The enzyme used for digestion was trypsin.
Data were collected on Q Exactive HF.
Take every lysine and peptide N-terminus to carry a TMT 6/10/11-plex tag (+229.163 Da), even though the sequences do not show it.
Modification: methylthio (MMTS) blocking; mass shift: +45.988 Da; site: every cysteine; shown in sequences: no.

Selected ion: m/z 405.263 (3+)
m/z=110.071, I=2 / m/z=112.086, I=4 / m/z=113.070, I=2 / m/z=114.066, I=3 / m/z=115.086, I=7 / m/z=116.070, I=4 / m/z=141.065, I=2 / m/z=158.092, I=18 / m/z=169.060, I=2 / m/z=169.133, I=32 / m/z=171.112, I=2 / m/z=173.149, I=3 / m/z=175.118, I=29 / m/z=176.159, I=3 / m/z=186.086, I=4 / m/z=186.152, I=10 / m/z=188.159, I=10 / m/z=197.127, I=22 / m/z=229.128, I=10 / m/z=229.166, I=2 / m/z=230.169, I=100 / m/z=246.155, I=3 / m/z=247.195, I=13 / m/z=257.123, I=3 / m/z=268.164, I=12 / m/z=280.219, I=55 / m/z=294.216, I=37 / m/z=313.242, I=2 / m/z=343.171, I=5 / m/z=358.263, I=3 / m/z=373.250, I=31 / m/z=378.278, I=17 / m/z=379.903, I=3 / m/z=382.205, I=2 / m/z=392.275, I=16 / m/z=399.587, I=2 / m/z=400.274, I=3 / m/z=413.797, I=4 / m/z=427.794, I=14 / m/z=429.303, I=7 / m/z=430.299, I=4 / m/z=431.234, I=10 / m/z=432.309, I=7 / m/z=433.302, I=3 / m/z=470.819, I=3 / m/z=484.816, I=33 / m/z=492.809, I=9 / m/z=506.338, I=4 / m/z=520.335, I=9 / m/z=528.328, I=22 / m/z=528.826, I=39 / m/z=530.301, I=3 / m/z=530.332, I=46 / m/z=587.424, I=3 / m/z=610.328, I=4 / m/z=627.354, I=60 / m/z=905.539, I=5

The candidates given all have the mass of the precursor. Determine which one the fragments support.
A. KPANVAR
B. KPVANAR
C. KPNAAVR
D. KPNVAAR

Answer: B
For the b and y ions, the match counts are 8 for A, 11 for B, 6 for C and 8 for D.

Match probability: 0.99
Peak identities: 175.118: y1; 246.155: y2; 431.234: y4; 530.301: y5; 627.354: y6; 587.424: b1; 294.216: b1(2+); 392.275: b3(2+); 427.794: b4(2+); 484.816: b5(2+); 520.335: b6(2+); 158.092: y1-NH3; 229.128: y2-NH3; 343.171: y3-NH3; 610.328: y6-NH3; 399.587: p-NH3(3+); 257.123: internal-ANA; 268.164: internal-PVA; 382.205: internal-PVAN; 112.086: imm R-NH3; 230.169: intact tag